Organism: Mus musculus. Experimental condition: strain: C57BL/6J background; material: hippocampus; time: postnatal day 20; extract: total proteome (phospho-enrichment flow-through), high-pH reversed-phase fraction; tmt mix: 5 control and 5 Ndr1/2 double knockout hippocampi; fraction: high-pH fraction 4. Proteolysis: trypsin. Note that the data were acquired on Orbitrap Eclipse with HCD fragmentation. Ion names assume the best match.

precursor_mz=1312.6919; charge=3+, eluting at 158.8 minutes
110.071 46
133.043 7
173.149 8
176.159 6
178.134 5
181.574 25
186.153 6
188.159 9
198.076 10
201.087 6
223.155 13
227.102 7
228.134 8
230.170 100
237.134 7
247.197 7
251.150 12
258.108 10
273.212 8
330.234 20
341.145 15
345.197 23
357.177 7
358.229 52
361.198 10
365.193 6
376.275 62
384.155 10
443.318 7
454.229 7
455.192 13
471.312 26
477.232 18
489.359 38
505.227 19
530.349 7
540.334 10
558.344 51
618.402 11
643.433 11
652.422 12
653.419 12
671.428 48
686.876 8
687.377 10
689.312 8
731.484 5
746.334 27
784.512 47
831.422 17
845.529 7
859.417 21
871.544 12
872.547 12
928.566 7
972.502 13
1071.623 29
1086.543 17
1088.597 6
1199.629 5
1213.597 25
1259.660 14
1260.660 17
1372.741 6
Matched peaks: y1 = 376.275, y2 = 489.359, y3 = 618.402, y4 = 731.484, y5 = 845.529, y7 = 1071.623, b1 = 358.229, b2 = 471.312, b3 = 558.344, b4 = 671.428, b5 = 784.512, b6 = 871.544, b7 = 928.566, b8 = 1088.597, b10 = 1259.660, b11 = 1372.741, b3-H2O = 540.334, b4-H2O = 653.419, a1 = 330.234, a2 = 443.318, a3 = 530.349, a4 = 643.433, internal AE = 201.087, internal HI-CO = 223.155, internal PE = 227.102, internal NL = 228.134, internal VH = 237.134, internal HI = 251.150, internal QE = 258.108, internal PEN = 341.145, internal ENL = 357.177, internal GAVH = 365.193, internal PENL = 454.229, imm(H) = 110.071, imm(C(cam)) = 133.043, cleaved tag = 230.170, b6 iso1 = 872.547, b10 iso1 = 1260.660
Putative IDs:
1. [+229.1629]-QLSLISGC[+57.0215]GNLAEAVEGAVHIQEC[+57.0215]VPENLELK[+229.1629] (very high, 99%)
Theoretical neutral mass: 3935.0538 Da | Mass error: +0.0 ppm | Bonds covered: 16 of 31 | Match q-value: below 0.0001 | Protein match: Lambda-crystallin homolog (Cryl1, Q99KP3) | Residues: 71-102 | Precursor neutral mass: 3935.054 Da | Order taken from the database: G9-N10, A12-V25, P26-E27